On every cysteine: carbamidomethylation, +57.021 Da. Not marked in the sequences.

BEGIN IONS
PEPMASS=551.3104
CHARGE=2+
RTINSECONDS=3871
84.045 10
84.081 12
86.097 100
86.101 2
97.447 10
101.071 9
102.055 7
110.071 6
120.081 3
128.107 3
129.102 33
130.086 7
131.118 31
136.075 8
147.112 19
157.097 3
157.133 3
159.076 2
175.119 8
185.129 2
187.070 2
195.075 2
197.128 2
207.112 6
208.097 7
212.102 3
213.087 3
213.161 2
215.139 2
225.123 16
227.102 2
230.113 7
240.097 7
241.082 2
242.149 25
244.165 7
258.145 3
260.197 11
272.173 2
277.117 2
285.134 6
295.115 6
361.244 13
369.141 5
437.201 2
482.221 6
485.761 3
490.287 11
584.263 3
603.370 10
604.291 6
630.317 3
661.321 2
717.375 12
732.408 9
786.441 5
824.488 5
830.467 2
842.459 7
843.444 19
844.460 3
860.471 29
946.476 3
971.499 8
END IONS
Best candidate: LQQEIETLK
Match confidence: 99%
PTMs: none
Molecular formula: C48H84N12O17
Theoretical neutral mass: 1100.6077 Da
Mass error: -1.4 ppm
Intensity explained: 64%
Bond coverage: 7 of 8
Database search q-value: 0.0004
Protein: Coiled-coil domain-containing protein 93 (Ccdc93, Q7TQK5)
Residues: 414-422
Species: Mus musculus
Peak annotations:
ion	m/z
imm E-H2O	84.045
imm K-NH3	84.081
imm L/I	86.097
imm Q	101.071
imm E	102.055
y1-H2O+	129.102
y1-NH3+	130.086
y1+	147.112
int TL-H2O	197.128
int TL	215.139
b2-NH3+	225.123
b2+	242.149
y2+	260.197
y3+	361.244
b4-NH3+	482.221
y8-H2O++	485.761
y4+	490.287
y5+	603.370
y6+	732.408
y7-H2O+	842.459
y7-NH3+	843.444
y7+	860.471
y8-NH3+	971.499
Likely interfering peptide: GVTQIDNDLK, charge 2, m/z 551.79; its peaks: b2+ 157.097, b3+ 258.145, y5+ 604.291, y6+ 717.375, y8+ 946.476

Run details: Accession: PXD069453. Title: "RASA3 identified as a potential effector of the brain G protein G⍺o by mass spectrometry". In terms of species, the sample is from Mus musculus. Sample details: material: whole brain lysate immunoprecipitate; treatment: control IgG IP; extract: gel plug in-gel tryptic digest. Digested with trypsin. Instrument: Q Exactive Plus; fragmentation: HCD.